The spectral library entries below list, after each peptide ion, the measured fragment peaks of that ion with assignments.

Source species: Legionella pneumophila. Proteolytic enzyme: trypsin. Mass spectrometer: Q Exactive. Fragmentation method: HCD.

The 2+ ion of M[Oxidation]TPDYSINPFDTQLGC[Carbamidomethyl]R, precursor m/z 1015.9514
129.066 6
136.076 7 Imm-Y
157.097 7
175.119 5 y1
185.092 5 b2-CH4SO
213.087 18 int PD
221.095 16 a2
249.090 22 b2
348.155 9
376.150 21 int PDY
392.171 19 y3
395.192 5
443.160 5 b4-H2O
445.172 15
461.170 5 b4
463.182 14 int PDYS
505.255 11 y4
548.272 5
558.256 10
576.267 5 int PDYSI
596.238 5 a5
606.223 8 b5-H2O
624.234 5 b5
633.314 7 y5
673.281 5
690.309 13 int PDYSIN
693.255 6 b6-H2O
734.362 30 y6
738.294 5
806.339 6 b7-H2O
849.388 11 y7
891.910 10 y15++
996.457 7 y8
1093.510 100 y9
1190.528 5 y10-NH3
1207.553 60 y10
1320.637 18 y11
1407.669 21 y12
1570.731 6 y13
1782.812 9 y15
Confidence: 99%

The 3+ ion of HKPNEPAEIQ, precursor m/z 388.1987
101.071 13 Imm-Q
102.055 22 Imm-E
110.072 39 Imm-H
129.102 34
130.050 100 y1-NH3
130.086 8
136.076 7
141.102 12 int PA-CO
143.118 16
147.076 90 y1
147.113 14
157.133 7
166.086 11
169.097 15 int PA
169.133 9
171.113 7
175.119 14
183.113 9
197.128 6
199.180 5
201.123 5
204.134 6
212.103 8 int PN
244.166 6
266.161 9 b2
298.139 15 int EPA
302.366 11
304.161 8
320.156 5
341.145 23 int PNE
352.180 11 b6++
373.701 7
438.222 9
444.221 9
452.219 25 b8++
543.288 7
563.294 7
606.299 15 b5
638.279 8 int PNEPAE
903.431 16 b8
Confidence: 95%

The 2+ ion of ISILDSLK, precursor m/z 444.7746
115.076 5
120.081 21
123.081 6
129.103 5 y1-H2O
132.102 10
139.076 5
147.113 10 y1
149.045 6
167.056 6
169.086 10
173.129 43 a2
199.108 5
199.181 5
200.140 6
201.124 32 b2
223.108 4
227.103 10
229.155 46
233.165 24
260.197 6 y2
261.160 5
296.197 8 b3-H2O
298.140 17 int LDS-H2O
302.362 8
314.208 5 b3
316.151 8 int LDS
341.018 7
347.229 21 y3
359.029 45
381.177 10
399.188 13
411.225 6
429.235 9 int SILD
462.257 19 y4
498.257 6
575.341 41 y5
688.426 53 y6
757.447 8 y7-H2O
775.458 100 y7
785.442 5
Confidence: 99%